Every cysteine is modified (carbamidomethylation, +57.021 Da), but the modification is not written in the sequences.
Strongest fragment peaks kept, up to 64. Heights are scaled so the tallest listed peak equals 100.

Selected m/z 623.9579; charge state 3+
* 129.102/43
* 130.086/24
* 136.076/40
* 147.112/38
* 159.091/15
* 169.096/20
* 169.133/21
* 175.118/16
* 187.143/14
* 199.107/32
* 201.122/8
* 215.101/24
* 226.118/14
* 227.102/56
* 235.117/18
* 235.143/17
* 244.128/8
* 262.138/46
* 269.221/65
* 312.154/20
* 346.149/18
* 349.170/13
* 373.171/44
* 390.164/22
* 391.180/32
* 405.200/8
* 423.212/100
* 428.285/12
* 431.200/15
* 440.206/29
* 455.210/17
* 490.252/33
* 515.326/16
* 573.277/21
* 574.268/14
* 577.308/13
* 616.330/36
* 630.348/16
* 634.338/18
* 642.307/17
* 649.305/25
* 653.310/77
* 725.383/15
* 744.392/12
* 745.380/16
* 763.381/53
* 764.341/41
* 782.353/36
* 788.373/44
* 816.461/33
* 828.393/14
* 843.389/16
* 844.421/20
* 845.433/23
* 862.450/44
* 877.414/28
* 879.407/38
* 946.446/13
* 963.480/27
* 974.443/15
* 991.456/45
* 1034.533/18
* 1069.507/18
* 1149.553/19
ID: WVHPEIDNPEYVEDK, confident
Modifications: none
Elemental formula: C85H120N20O28
Monoisotopic mass: 1868.8581 Da
Error: -3.3 ppm
Matched intensity: 53%
Bond coverage: 10 of 14
Residues whose order the peaks leave open: W1-H3, P4-E5, I6-D7
Fragment annotation:
* 129.102/43 y1-H2O
* 130.086/24 y1-NH3
* 136.076/40 Imm-Y
* 147.112/38 y1
* 159.091/15 Imm-W
* 169.096/20 none
* 169.133/21 none
* 175.118/16 none
* 187.143/14 none
* 199.107/32 int PE-CO
* 201.122/8 none
* 215.101/24 none
* 226.118/14 none
* 227.102/56 int PE
* 235.117/18 int HP
* 235.143/17 none
* 244.128/8 y2-H2O
* 262.138/46 y2
* 269.221/65 none
* 312.154/20 none
* 346.149/18 none
* 349.170/13 none
* 373.171/44 y3-H2O
* 390.164/22 int PEY
* 391.180/32 y3
* 405.200/8 b3-H2O
* 423.212/100 b3
* 428.285/12 none
* 431.200/15 y7-H2O++
* 440.206/29 y7++
* 455.210/17 int PEID
* 490.252/33 y4
* 515.326/16 none
* 573.277/21 none
* 574.268/14 none
* 577.308/13 none
* 616.330/36 none
* 630.348/16 none
* 634.338/18 none
* 642.307/17 none
* 649.305/25 b5
* 653.310/77 y5
* 725.383/15 none
* 744.392/12 none
* 745.380/16 none
* 763.381/53 none
* 764.341/41 y6-H2O
* 782.353/36 y6
* 788.373/44 none
* 816.461/33 none
* 828.393/14 none
* 843.389/16 none
* 844.421/20 none
* 845.433/23 none
* 862.450/44 none
* 877.414/28 b7
* 879.407/38 y7
* 946.446/13 none
* 963.480/27 none
* 974.443/15 none
* 991.456/45 b8
* 1034.533/18 none
* 1069.507/18 none
* 1149.553/19 none

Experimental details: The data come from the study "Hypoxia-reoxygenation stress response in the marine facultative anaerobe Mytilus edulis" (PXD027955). The sample comes from Mytilus edulis. Sample conditions: material: digestive gland mitochondria; extract: phosphoprotein enrichment; treatment: normoxic control. Proteolytic enzyme: trypsin. The mass spectrometer was Q Exactive.